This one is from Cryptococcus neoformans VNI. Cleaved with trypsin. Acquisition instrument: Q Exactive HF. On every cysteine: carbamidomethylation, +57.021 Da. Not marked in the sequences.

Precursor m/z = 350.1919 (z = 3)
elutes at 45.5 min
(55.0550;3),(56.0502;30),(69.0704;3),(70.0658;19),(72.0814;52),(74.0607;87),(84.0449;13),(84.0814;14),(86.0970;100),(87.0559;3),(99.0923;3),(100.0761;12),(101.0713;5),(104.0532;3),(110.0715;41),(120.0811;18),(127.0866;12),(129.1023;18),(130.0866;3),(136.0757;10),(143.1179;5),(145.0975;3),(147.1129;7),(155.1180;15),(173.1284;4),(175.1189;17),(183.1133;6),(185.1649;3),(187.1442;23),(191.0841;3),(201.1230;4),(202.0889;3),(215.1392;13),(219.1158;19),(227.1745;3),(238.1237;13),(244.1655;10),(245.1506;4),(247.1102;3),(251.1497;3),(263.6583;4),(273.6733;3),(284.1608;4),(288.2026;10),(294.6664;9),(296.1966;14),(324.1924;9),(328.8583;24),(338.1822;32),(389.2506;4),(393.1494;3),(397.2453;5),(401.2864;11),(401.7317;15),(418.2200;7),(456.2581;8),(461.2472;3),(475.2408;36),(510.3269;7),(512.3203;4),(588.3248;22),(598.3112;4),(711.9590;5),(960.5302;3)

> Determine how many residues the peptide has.
The peptide has 8 residues.

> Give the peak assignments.
ion	m/z
y1 +R	175.1189
y2 +Y	338.1822
y3 +H	475.2408
y3^2	238.1237
y4 +L	588.3248
y4^2	294.6664
y6^2 +TL	401.7317
b2 +M[Oxidation]V	247.1102
b4 +TL	461.2472
b2-64	183.1133
b3-64	284.1608
b4-64	397.2453
b5-64	510.3269
a2	219.1158
p-64^3	328.8583
int(VT-28)	173.1284
int(TL-28)	187.1442
int(VT)	201.1230
int(TL)	215.1392
int(LL)	227.1745
int(LH)	251.1497
immonium V	72.0814
immonium T	74.0607
immonium L/I	86.0970
immonium M	104.0532
immonium H	110.0715
immonium Y	136.0757

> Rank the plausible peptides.
M[Oxidation]VTLLHYR - 99%

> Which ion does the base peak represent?
The ion observed at m/z 86.0970 is immonium L/I. It represents the immonium ion of leucine or isoleucine.

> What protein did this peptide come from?
Sm protein B (CNAG_04840, J9W045), residues 11 to 18.

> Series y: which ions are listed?
y1, y2, y3, y4 and y6.